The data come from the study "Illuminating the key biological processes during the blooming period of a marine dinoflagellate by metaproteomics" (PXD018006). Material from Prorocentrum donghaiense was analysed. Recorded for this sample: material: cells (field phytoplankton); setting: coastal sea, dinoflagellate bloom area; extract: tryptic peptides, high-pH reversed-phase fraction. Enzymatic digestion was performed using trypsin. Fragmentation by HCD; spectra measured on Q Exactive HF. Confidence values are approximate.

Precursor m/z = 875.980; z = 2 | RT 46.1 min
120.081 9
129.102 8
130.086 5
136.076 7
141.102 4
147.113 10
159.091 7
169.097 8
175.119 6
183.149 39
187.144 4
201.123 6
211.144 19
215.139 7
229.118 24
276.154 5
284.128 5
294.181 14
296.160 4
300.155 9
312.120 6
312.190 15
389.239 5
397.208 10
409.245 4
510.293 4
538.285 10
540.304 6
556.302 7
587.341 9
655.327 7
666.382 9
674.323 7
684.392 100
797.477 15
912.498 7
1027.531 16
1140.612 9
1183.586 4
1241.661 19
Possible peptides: {"LDAPITLDDIPPTLEK": "99%"}
Calculated mass: 1749.9400 Da | Bonds covered: 13 of 15 | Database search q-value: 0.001 | Observed mass: 1749.945 Da
Fragment matches: y6 = 684.39, internal PI-CO = 183.15, b2 = 229.12, y11 = 1241.66, internal PI = 211.14, y9 = 1027.53, internal PIT = 312.19, y7 = 797.48, internal PIT-H2O = 294.18, b4 = 397.21, internal PPTLE = 538.29, y1 = 147.11, b3 = 300.16, y10 = 1140.61, y5 = 587.34, y6-H2O = 666.38, internal AP = 169.10, y1-H2O = 129.10, internal PITLDD = 655.33, y8 = 912.50, internal IT = 215.14, a2 = 201.12, internal PITLD = 540.30, y1-NH3 = 130.09, y2 = 276.15, y3 = 389.24, b5 = 510.29, internal PPT = 296.16, internal IPPT = 409.25, internal AP-CO = 141.10, internal IT-CO = 187.14